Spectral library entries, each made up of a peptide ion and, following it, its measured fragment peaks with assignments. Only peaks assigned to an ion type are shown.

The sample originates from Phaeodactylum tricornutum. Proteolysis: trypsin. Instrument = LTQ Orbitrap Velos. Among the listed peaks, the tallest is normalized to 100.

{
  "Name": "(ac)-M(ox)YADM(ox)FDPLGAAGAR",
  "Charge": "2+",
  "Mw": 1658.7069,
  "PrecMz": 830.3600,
  "Mz": [136.076,175.119,190.053,303.177,334.109,350.133,353.116,374.215,424.153,445.251,497.170,502.274,525.163,539.182,686.214,712.407,726.826,735.836,798.364,821.345,827.439,833.280,948.318,974.505,1121.552,1236.566,1307.602,1470.669],
  "h": [10,22,48,19,9,16,47,28,35,11,15,31,10,24,33,99,14,86,100,33,65,8,14,49,25,74,24,18],
  "assignment": ["imm Y","y(1)","b(1)","y(3)","int ADM(ox)","int YAD","b(2)","y(4)","b(3)","y(5)","int YADM(ox)","y(6)","int DM(ox)FD","b(4)","b(5)","y(8)","y(14)-H2O 2+","y(14) 2+","precursor-CH4SO 2+","precursor-H2O 2+","y(9)","b(6)","b(7)","y(10)","y(11)","y(12)","y(13)","y(14)"]
}
Reliability: almost certain

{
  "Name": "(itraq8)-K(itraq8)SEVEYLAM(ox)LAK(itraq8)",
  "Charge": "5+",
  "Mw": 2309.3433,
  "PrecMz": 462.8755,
  "Mz": [102.055,136.076,217.082,219.080,229.118,249.160,261.679,265.119,277.155,293.113,305.208,332.164,348.192,369.256,391.739,395.260,403.767,412.772,427.257,451.315,468.288,477.294,483.800,522.352,526.828,533.333,565.328,591.349,635.435,663.875,672.880,729.423,764.942,782.470,838.458,853.508],
  "h": [14,28,5,12,4,4,4,3,4,4,7,11,4,38,8,4,9,18,7,73,4,100,3,44,37,4,4,67,25,5,41,18,17,7,4,8],
  "assignment": ["imm E","imm Y","int SE","int AM(ox)","int EV","int YL-CO","y(2) 2+","int EY-CO","int YL","int EY","cleaved tag","int LAM(ox)","int YLA","b(1) 2+","y(4) 2+","y(5)-CH4SO 2+","b(2)-H2O 2+","b(2) 2+","y(5) 2+","y(1)","b(3)-H2O 2+","b(3) 2+","y(6) 2+","y(2)","b(4) 2+","y(7)-CH4SO 2+","y(7) 2+","b(5) 2+","y(3)","b(6)-H2O 2+","b(6) 2+","b(7) 2+","b(8) 2+","y(4)","b(9) 2+","y(5)"]
}
Reliability: almost certain

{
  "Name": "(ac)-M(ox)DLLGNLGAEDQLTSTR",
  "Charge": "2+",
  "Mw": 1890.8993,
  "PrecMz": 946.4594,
  "Mz": [101.071,158.092,175.119,190.053,201.123,229.117,241.081,244.092,258.156,259.140,276.167,285.156,287.070,305.080,345.186,354.167,363.198,373.135,390.169,418.164,446.234,464.246,577.327,705.388,820.414,949.461,1020.492,1077.515,1190.601,1304.646,1344.637,1361.660],
  "h": [4,4,18,67,11,5,6,4,16,3,3,5,4,100,3,3,10,3,17,24,3,8,5,21,5,6,4,19,7,3,6,13],
  "assignment": ["imm Q","y(1)-NH3","y(1)","b(1)","int DL-CO","int DL","b(2)-CH4SO","int DQ","y(2)-H2O","y(2)-NH3","y(2)","int LGN","b(2)-H2O","b(2)","y(3)-H2O","b(3)-CH4SO","y(3)","int EDQ","a(3)","b(3)","y(4)-H2O","y(4)","y(5)","y(6)","y(7)","y(8)","y(9)","y(10)","y(11)","y(12)","y(13)-NH3","y(13)"]
}
Reliability: almost certain